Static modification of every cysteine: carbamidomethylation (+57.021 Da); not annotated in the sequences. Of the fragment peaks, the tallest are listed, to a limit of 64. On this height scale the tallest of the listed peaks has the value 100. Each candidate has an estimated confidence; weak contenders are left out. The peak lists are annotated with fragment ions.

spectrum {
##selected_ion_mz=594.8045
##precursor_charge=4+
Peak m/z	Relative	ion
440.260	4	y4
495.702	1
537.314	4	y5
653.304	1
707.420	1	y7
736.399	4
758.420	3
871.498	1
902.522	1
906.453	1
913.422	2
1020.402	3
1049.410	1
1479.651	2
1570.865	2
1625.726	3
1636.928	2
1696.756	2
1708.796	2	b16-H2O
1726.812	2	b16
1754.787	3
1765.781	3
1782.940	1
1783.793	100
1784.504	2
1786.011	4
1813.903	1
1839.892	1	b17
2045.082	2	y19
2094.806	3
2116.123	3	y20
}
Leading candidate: EMAGDNKLLGQFTLIGIPPAPR + a calcium ion in place of two protons (+37.947 Da) (site open)
Confidence: 0.40
Runners-up: other, probability 0.60

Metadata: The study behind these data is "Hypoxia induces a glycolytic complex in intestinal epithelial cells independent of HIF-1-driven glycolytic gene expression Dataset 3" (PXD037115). This sample is of Homo sapiens origin. Experimental condition: strain: Caco-2; material: cells. Protein digestion was performed with trypsin. Instrument for these spectra: Q Exactive. Fragment m/z values are singly charged equivalents where a charge could be assigned, and as recorded otherwise.